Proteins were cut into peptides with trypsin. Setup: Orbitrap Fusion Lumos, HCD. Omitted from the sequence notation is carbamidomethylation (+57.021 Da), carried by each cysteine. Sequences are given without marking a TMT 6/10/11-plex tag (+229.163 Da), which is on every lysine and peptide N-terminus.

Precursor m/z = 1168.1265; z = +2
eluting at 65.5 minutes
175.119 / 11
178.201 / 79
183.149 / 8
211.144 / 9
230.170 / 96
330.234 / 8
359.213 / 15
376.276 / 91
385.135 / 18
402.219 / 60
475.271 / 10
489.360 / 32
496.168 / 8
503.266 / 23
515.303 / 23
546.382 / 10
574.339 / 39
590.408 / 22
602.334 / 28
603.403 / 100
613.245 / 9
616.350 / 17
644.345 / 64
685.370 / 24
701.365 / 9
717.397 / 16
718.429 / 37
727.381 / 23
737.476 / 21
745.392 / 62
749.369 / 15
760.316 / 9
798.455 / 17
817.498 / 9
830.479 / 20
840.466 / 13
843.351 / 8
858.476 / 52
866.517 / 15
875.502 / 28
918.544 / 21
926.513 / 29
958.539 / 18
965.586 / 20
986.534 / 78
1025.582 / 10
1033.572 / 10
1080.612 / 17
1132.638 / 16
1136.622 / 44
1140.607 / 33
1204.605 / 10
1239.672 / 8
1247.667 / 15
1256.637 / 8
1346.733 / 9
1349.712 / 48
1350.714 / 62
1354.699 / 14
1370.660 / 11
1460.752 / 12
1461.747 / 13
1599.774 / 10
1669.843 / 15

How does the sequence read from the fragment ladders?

The precursor sits at m/z 1168.1265 with charge 2+, so the neutral mass is 2334.238 Da.

y series, read from the C-terminus, starting from water plus a proton (19.018):
y1 376.276: +357.258 = K(+229.16)
y2 489.360: +113.084 = L/I
y3 590.408: +101.048 = T
y4 737.476: +147.068 = F
y5 866.517: +129.041 = E
y6 965.586: +99.069 = V
y7 1080.612: +115.026 = D
y ion 1349.712: +269.100 = a gap of unknown composition
Last y ion to MH+: 985.53 = a gap of unknown composition

Starting from a proton (1.007), the b series reads from the N-terminus:
b2 402.219: +401.212 = a gap consistent with D + G, after taking off the terminal +229.16
b3 515.303: +113.084 = L/I
b4 644.345: +129.042 = E
b5 745.392: +101.047 = T
b6 858.476: +113.084 = L/I
b7 986.534: +128.058 = Q
b9 1140.607: +154.073 = a gap consistent with G + P
b11 1370.660: +230.053 = perhaps D + D

Across the two ladders, b 1140.607 to the complement of y 1080.612: 115.03 = D

From these steps alone: [401.212 Da]LETLQ[154.073 Da]DDVEFTLK. Read L as L or I.

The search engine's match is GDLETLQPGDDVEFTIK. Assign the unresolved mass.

401.212: (tmt)-GD, 401.211 by calculation
154.073: PG, 154.074 by calculation
Whole peptide: calculated 2334.236 Da, measured 2334.238.

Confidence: 0.99
Peak labels: tag ion (230.17) | y1 (376.28) | int. PGDD (385.14) | b2 (402.22) | y2 (489.36) | b3 (515.30) | y3 (590.41) | int. PGDDVE (613.25) | a4 (616.35) | b4 (644.35) | a5 (717.40) | b5-H2O (727.38) | y4 (737.48) | b5 (745.39) | a6 (830.48) | b6-H2O (840.47) | b6 (858.48) | y5 (866.52) | a7 (958.54) | y6 (965.59) | b7 (986.53) | y7 (1080.61) | b9 (1140.61) | y10 (1349.71) | y10 isotope (1350.71) | b11 (1370.66) | y11-NH3 (1460.75) | y11-NH3 isotope (1461.75)